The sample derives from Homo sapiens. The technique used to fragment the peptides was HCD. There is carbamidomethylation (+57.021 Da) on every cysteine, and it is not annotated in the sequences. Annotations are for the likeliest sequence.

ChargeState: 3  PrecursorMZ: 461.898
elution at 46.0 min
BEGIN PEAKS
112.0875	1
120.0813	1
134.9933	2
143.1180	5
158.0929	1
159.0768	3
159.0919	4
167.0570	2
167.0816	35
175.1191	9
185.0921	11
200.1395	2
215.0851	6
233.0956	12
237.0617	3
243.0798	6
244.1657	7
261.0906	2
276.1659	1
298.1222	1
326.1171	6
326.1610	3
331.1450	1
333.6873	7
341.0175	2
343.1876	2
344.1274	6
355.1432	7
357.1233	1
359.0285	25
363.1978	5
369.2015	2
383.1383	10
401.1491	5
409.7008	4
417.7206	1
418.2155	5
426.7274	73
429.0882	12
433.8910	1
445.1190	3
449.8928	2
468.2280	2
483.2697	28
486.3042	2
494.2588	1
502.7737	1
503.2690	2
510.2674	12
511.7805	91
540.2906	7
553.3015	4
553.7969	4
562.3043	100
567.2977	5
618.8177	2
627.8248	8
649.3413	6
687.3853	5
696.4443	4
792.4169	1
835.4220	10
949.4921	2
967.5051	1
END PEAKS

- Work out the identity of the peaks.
  112.0875 is R-NH3 immonium, 159.0768 is TG internal, 159.0919 is W immonium, 233.0956 is a2, 243.0798 is b2-H2O, 261.0906 is b2, 333.6873 is y5^2, 344.1274 is b3-H2O, 401.1491 is b4-H2O, 417.7206 is y6-H2O^2, 418.2155 is y6-NH3^2, 426.7274 is y6^2, 483.2697 is y7^2, 502.7737 is y8-H2O^2, 503.2690 is y8-NH3^2, 510.2674 is y4, 511.7805 is y8^2, 553.3015 is y9-H2O^2, 553.7969 is y9-NH3^2, 562.3043 is y9^2, 618.8177 is y10-H2O^2, 627.8248 is y10^2, 649.3413 is y5-NH3, 835.4220 is y6-NH3

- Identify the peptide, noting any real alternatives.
  EMTGIWRYLTN [95%]

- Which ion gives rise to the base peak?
  Identity of m/z 562.3043: y9^2 - the last 9 residues (TGIWRYLTN), charge 2+.

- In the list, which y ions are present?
  y4, y5, y6, y7, y8, y9 and y10.